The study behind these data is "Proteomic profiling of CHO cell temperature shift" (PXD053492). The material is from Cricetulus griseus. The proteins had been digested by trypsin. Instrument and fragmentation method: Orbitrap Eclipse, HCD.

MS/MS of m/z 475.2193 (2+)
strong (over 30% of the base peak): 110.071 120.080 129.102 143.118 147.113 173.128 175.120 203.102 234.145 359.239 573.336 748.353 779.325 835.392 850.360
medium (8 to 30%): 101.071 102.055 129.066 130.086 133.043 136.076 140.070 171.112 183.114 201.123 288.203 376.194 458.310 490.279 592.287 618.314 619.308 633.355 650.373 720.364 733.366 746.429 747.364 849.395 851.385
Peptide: ESC[+57.0215]DVALR [0.90]
Molecular formula: C37H64N12O15S; Monoisotopic mass: 948.4335 Da; Precursor error: -9.9 ppm; Matched intensity: 18%; Bond coverage: 6 of 7; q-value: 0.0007
Peak assignments: 102.06: a1, 133.04: imm C(cam), 175.12: y1, 288.20: y2, 359.24: y3, 458.31: y4, 573.34: y5, 733.37: y6